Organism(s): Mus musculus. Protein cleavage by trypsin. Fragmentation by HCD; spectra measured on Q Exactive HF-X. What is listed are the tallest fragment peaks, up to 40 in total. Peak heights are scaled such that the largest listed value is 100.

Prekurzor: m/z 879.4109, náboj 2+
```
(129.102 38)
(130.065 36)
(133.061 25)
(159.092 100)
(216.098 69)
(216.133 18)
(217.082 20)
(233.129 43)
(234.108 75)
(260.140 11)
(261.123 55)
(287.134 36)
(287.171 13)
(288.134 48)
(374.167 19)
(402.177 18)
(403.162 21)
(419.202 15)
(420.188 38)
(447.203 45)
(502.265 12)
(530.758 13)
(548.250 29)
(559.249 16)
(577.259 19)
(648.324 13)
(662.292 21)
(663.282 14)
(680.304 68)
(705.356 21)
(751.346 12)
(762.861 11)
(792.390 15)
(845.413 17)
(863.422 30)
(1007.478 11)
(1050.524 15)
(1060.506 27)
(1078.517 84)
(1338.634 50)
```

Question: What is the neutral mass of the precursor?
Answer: The neutral mass is 1756.807 Da, from (m/z − 1.00728) × 2.

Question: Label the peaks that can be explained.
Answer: 133.061: y1 +N | 234.108: y2 +T | 420.188: y3 +W | 680.304: y5 +PY | 751.346: y6 +A | 216.098: b2 +SQ | 287.134: b3 +A | 374.167: b4 +S | 502.265: b5 +K | 863.422: b8 +PTY | 1007.478: b10 +GS | 1078.517: b11 +A | 1338.634: b13 +PY | 762.861: b14(2+) +W | 217.082: y2-NH3 | 402.177: y3-H2O | 403.162: y3-NH3 | 662.292: y5-H2O | 663.282: y5-NH3 | 845.413: b8-H2O | 1060.506: b11-H2O | 530.758: b11-H2O(2+) | 1050.524: a11 | 216.133: internal SK | 233.129: internal PY-CO | 260.140: internal WT-CO | 261.123: internal PY | 287.171: internal ASK | 288.134: internal WT | 447.203: internal PYW | 548.250: internal PYWT | 577.259: internal PTYGSA | 159.092: immonium W

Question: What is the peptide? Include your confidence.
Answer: SQASKPTYGSAPYWTN
Assignment confidence: 99%
Also possible: nothing close